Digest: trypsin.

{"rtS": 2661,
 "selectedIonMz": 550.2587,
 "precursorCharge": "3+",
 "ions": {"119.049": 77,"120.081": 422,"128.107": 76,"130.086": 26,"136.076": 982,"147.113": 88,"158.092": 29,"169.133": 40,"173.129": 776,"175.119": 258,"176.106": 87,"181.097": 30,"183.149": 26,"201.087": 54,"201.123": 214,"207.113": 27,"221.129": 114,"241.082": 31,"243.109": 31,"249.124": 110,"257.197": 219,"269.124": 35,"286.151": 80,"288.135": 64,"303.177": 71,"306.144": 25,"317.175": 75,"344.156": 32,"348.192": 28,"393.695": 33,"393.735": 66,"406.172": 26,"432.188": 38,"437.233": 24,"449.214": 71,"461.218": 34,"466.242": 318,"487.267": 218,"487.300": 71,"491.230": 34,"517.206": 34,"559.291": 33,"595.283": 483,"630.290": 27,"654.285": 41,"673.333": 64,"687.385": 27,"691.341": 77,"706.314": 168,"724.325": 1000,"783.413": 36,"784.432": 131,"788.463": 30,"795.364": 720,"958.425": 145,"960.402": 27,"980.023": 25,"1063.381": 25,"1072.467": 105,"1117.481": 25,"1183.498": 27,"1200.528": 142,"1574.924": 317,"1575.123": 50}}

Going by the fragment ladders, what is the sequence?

The uncharged mass of the precursor at m/z 550.2587 (3+) is 1647.754 Da.

Series: y; read from: C-terminus; start: water plus a proton (19.018):
y1 175.119: +156.101 = R
y2 303.177: +128.058 = Q
y3 466.242: +163.065 = Y
y4 595.283: +129.041 = E
y5 724.325: +129.042 = E
y6 795.364: +71.039 = A
y7 958.425: +163.061 = Y
y8 1072.467: +114.042 = N
y ion 1200.528: +128.061 = a gap that fits Q, or A + G (order open)
Beyond the last y ion, up to the whole peptide (MH+): 448.23 = residues not identified by this step

b ladder, read from the N-terminal end, beginning with a proton (1.007):
b2 201.123: +200.116 = a gap that fits L/I + S, or T + V (order open)
b3 348.192: +147.069 = F
b ion 691.341: +343.149 = residues not identified by this step

b 348.192 plus y 1200.528 differs from the neutral mass plus two protons by 101.05 = T

So far the sequence reads {200.116}FT{128.061}NYAEEYQR, with masses in place of the unread parts.

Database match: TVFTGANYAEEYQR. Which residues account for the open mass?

TV accounts for the 200.116 gap (calc. 200.116).
GA accounts for the 128.061 gap (calc. 128.059).
The whole peptide comes to 1647.753 Da, against 1647.754 measured.

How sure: 0.99
Fragment matches:
120.081 imm F
136.076 imm Y
158.092 y1-17
173.129 a2
175.119 y1
201.087 internal-AE
201.123 b2
221.129 internal-FT-28
243.109 internal-GAN
249.124 internal-FT
286.151 y2-17
288.135 internal-FTG-18
303.177 y2
306.144 internal-FTG
344.156 internal-TGAN
348.192 b3
406.172 internal-GANY
449.214 y3-17
466.242 y3
559.291 b6-18
595.283 y4
673.333 b7-18
691.341 b7
706.314 y5-18
724.325 y5
795.364 y6
958.425 y7
1072.467 y8
1183.498 y10-17
1200.528 y10